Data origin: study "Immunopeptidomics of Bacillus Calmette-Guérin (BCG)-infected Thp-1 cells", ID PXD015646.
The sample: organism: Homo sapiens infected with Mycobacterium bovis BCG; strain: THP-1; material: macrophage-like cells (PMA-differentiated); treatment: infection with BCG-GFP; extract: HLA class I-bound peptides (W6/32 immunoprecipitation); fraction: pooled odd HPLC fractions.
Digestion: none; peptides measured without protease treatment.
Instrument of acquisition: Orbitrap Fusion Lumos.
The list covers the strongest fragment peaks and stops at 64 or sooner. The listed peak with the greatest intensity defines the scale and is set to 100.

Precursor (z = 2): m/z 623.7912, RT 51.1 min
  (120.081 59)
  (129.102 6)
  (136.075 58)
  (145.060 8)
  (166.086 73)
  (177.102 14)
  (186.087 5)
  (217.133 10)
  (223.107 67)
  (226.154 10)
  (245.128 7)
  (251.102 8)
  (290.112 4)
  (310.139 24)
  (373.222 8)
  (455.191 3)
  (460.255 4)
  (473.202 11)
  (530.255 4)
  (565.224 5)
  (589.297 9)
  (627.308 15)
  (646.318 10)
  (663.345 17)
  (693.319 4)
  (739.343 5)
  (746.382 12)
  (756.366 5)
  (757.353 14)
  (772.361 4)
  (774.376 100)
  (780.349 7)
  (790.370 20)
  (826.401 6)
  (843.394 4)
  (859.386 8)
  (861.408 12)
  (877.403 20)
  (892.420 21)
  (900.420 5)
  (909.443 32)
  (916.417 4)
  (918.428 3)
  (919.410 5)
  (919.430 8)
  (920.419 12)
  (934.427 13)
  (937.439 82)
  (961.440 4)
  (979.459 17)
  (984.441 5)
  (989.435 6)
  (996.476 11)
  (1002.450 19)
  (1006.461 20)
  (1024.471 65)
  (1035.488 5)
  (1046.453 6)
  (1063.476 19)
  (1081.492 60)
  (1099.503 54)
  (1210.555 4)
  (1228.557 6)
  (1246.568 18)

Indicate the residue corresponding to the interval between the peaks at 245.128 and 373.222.
The two peaks differ by 128.094; this matches lysine (K), residue mass 128.095.

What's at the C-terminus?
F (phenylalanine).

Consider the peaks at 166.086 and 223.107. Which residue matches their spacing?
A difference of 57.021 is observed; it matches glycine (G), residue mass 57.021.

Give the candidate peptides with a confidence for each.
1. FPKSEGQYSGF | 0.99

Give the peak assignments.
y1: 166.086
y2: 223.107
y3: 310.139
y4: 473.202
y9: 1002.450
y10: 1099.503
b2: 245.128
b3: 373.222
b4: 460.255
b5: 589.297
b6: 646.318
b7: 774.376
b8: 937.439
b9: 1024.471
b10: 1081.492
y4-H2O: 455.191
y9-H2O: 984.441
b7-H2O: 756.366
b7-NH3: 757.353
b8-H2O: 919.430
b8-NH3: 920.419
b9-H2O: 1006.461
b10-H2O: 1063.476
a2: 217.133
a7: 746.382
a8: 909.443
a9: 996.476
precursor: 1246.568
internal SG: 145.060
internal GQ: 186.087
internal PK: 226.154
internal YS: 251.102
internal PKSEGQ: 627.308
immonium F: 120.081
immonium Y: 136.075

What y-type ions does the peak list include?
y1, y2, y3, y4, y9 and y10.

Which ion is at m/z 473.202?
m/z 473.202: y4, the last 4 residues (YSGF), charge 1+.